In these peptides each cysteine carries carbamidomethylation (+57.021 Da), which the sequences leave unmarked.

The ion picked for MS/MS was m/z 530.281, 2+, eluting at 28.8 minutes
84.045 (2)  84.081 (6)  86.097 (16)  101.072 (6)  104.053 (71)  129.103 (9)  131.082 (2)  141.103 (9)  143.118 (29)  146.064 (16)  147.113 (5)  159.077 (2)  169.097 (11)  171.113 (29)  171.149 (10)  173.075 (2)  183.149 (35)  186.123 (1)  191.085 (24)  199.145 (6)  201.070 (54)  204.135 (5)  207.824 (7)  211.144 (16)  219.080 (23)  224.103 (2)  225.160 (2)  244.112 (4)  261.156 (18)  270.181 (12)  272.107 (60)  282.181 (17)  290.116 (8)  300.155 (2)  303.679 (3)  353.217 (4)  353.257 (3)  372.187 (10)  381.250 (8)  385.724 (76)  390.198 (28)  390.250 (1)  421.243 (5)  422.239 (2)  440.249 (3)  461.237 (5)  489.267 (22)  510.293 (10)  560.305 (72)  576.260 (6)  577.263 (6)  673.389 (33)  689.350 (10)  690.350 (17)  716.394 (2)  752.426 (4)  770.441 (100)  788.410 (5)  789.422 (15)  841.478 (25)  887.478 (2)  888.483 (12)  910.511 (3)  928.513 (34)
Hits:
- MSAPIAVEGGK (confidence 99%)
Chemical formula: C45H78N12O15S | Theoretical neutral mass: 1058.5430 Da | Intensity explained: 79% | Bonds covered: 10 of 10 | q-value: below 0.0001 | Order not fixed by the main ion series: none
Annotation:
| m/z | ion |
|---|---|
| 84.045 | immonium E-H2O |
| 84.081 | immonium K-NH3 |
| 86.097 | immonium L/I |
| 104.053 | immonium M |
| 129.103 | y1-H2O |
| 131.082 | internal SA-CO |
| 141.103 | internal AP-CO |
| 147.113 | y1 |
| 159.077 | internal SA |
| 169.097 | internal AP |
| 183.149 | internal PI-CO |
| 186.123 | y2-H2O |
| 191.085 | a2 |
| 201.070 | b2-H2O |
| 204.135 | y2 |
| 211.144 | internal PI |
| 219.080 | b2 |
| 261.156 | y3 |
| 272.107 | b3-H2O |
| 282.181 | internal API |
| 290.116 | b3 |
| 300.155 | internal AVE |
| 353.217 | internal APIA |
| 372.187 | y4-H2O |
| 381.250 | internal PIAV |
| 385.724 | y8++ |
| 390.198 | y4 |
| 421.243 | y9++ |
| 489.267 | y5 |
| 510.293 | internal PIAVE |
| 560.305 | y6 |
| 673.389 | y7 |
| 752.426 | y8-H2O |
| 770.441 | y8 |
| 841.478 | y9 |
| 928.513 | y10 |
Probable co-eluting peptide: AVVVLDAQDK [z=2] - b2 171.113, b3 270.181, y4 461.237, y5 576.260, y6 689.350, y8 887.478

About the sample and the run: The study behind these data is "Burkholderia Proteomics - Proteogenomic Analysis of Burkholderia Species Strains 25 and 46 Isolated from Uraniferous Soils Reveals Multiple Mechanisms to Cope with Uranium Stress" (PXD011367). The sample under study is from Burkholderia sp. H5.7(2011). Sample conditions: strain: SRS-46; genome: SAMN08567954; material: cells; treatment: untreated (no uranium); dose: 0 µM uranium; time: 1 day; medium: 4 M medium with 0.04% yeast extract. Proteolysis was carried out with trypsin. The instrument was Q Exactive.